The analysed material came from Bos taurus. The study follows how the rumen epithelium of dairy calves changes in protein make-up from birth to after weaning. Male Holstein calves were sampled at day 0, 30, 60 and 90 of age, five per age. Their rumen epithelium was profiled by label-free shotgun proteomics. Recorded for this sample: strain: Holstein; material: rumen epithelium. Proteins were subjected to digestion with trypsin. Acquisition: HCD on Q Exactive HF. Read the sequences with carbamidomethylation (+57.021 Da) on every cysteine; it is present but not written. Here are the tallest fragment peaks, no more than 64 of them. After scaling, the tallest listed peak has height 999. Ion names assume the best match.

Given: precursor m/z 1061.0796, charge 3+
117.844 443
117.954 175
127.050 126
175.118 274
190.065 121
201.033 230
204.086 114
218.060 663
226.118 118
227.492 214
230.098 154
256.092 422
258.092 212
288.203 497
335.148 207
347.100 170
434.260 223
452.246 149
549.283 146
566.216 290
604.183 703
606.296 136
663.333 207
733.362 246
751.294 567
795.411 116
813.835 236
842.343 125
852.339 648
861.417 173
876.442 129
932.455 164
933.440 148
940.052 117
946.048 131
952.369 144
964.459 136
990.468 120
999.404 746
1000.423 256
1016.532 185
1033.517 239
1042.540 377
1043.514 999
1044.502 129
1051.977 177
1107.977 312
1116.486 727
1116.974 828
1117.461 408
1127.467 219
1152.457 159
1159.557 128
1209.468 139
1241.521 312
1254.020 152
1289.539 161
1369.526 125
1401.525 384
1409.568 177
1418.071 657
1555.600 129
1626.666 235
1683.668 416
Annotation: 175.118 y1 +R, 335.148 y2 +C, 566.216 y4 +CA, 751.294 y6 +GQ, 852.339 y7 +T, 999.404 y8 +F, 1127.467 y9 +Q, 1241.521 y10 +N, 1401.525 y11 +C, 1626.666 y13 +PQ, 813.835 y13++, 1683.668 y14 +G, 842.343 y14++, 1116.486 y19++, 1254.020 y21++ +CD, 1289.539 y22++ +A, 1369.526 y23++ +C, 1418.071 y24++ +P, 218.060 b2 +GC, 347.100 b3 +E, 604.183 b5 +PC, 1555.600 b14, 1107.977 y19-NH3++, 1409.568 y24-NH3++, 190.065 a2, 226.118 internal PQ, 258.092 internal PC, 606.296 internal PHNSLG
ID: GCEPCACDPHNSLGPQCNQFTGQCACR, 99%
PTMs: only the fixed ones
Theoretical neutral mass: 3180.2147 Da
Precursor error: +0.7 ppm
Explained intensity: 51%
Source protein: Laminin subunit beta 3 (LAMB3, F1MMK1)
Protein positions: 477-503
Organism: Bos taurus
Precursor neutral mass: 3180.217 Da
Order not fixed by the main ion series: G1-C2, C7-D8, P9-L13, P15-Q16, G22-Q23, C24-A25